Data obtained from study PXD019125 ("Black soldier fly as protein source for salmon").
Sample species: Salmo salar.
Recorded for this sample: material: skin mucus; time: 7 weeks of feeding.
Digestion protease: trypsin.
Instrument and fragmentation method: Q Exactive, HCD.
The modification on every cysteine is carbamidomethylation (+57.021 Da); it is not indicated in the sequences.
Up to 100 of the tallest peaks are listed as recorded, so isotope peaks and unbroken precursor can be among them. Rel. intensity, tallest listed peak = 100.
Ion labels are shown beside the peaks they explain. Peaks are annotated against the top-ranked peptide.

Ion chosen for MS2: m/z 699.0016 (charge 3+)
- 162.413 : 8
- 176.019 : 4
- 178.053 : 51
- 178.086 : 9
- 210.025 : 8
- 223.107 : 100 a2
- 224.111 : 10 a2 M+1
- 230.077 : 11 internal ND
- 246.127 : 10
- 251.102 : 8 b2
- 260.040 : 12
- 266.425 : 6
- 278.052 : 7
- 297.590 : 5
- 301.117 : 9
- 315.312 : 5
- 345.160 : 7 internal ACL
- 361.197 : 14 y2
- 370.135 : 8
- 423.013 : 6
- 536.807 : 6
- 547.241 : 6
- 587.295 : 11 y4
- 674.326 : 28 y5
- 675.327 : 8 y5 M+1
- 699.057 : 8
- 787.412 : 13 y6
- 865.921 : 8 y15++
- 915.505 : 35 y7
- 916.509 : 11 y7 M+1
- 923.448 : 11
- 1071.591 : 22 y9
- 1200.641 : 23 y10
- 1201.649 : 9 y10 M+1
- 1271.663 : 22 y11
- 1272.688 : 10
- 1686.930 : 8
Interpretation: SYNDACLAEGVKISPEWR
Confidence: secure
Competing matches: -
Mods: only the fixed ones
Elemental formula: C91H139N25O30S
Intensity explained: 63%
Bonds covered: 10 of 17
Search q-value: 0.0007